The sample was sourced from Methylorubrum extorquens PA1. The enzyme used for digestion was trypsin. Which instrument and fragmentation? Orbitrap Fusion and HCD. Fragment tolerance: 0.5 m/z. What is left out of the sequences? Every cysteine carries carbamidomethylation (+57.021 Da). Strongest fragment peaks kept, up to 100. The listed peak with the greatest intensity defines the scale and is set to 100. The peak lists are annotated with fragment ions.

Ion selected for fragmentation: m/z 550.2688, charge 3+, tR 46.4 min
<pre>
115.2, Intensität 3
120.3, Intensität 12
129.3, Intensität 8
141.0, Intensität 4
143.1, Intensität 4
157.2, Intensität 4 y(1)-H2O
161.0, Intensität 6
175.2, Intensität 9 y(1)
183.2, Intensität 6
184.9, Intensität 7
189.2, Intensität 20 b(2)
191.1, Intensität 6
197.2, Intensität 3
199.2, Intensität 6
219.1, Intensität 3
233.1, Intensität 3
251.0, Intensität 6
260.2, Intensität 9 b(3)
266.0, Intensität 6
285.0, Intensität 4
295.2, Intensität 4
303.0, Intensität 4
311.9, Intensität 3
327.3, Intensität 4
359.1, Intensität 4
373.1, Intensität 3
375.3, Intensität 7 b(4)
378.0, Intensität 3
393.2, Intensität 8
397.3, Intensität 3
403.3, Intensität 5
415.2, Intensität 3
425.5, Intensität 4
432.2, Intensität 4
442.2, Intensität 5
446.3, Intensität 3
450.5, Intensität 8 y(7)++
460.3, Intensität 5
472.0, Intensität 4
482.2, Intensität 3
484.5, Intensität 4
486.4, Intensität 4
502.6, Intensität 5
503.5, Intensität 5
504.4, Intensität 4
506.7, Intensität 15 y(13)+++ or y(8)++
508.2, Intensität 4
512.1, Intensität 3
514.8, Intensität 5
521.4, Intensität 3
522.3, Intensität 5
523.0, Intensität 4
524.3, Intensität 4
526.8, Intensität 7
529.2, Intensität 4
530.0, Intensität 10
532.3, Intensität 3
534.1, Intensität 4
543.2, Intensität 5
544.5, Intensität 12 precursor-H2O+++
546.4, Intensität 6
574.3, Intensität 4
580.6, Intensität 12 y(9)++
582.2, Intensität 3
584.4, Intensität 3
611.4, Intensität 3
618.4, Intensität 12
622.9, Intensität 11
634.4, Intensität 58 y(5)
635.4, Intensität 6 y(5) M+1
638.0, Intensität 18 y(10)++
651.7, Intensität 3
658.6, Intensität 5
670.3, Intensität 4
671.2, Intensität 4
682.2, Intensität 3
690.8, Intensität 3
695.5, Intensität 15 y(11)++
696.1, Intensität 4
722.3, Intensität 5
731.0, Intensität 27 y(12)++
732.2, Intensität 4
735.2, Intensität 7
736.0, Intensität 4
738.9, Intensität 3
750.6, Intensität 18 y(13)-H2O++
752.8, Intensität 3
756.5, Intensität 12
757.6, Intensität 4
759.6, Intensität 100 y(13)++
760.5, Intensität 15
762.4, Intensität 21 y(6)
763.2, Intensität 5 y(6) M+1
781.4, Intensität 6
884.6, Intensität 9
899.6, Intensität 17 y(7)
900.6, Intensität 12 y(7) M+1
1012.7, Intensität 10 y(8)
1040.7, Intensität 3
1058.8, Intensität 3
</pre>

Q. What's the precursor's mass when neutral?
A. The calculation (m/z − 1.00728) × 3 returns 1647.785 Da.

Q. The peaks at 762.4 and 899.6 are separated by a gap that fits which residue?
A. A difference of 137.2 is observed; it matches histidine (H), residue mass 137.1.

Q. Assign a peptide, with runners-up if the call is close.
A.
* MGADDFIHKPFSQR	confident

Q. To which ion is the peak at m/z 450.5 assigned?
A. What appears at m/z 450.5 is y(7)++, namely the last 7 residues (HKPFSQR), charge 2+.